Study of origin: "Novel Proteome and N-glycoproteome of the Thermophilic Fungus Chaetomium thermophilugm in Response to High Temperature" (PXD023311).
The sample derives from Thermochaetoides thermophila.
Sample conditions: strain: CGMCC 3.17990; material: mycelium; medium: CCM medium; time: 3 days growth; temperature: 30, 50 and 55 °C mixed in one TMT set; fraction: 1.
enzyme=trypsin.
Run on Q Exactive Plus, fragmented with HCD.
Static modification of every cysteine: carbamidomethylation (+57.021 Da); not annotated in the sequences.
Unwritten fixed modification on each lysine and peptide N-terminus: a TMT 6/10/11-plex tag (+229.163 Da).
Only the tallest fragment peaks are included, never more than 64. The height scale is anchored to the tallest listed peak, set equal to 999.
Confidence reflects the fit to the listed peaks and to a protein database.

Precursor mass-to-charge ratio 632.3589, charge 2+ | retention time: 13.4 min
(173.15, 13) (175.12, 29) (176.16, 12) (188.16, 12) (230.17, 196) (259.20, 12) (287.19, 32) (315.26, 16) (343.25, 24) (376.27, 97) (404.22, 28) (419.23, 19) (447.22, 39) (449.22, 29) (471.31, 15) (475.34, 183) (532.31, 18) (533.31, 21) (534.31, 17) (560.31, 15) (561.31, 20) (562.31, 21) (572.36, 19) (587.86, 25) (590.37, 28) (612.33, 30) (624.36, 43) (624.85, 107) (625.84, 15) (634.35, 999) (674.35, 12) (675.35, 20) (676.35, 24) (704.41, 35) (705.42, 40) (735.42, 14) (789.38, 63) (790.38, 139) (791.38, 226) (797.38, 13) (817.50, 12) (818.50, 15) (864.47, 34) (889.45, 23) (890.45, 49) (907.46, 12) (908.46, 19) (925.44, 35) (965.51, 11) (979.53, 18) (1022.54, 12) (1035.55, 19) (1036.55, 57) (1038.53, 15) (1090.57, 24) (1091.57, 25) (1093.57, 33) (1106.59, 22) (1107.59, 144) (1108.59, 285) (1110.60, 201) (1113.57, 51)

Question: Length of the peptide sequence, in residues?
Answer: Number of residues: 7.

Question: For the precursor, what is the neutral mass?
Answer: Computed: 1262.703 Da. Method: (m/z − 1.00728) × 2.

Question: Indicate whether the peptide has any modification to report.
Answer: None.

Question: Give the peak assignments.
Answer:
230.17	whole tag
259.20	a1
287.19	b1
376.27	y1
419.23	a2
447.22	b2
475.34	y2
532.31	a3
560.31	b3
572.36	y3-H2O
590.37	y3
674.35	b4
704.41	y4
789.38	b5
817.50	y5

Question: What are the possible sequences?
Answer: GCINDVK
Probability correct: 99%

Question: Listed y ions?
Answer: y1, y2, y3, y4 and y5.

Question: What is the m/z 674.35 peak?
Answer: The m/z 674.35 peak is b4, meaning the first 4 residues (GCIN), charge 1+.

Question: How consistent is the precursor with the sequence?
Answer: Theory gives m/z 632.3602; the error is then -2.1 ppm.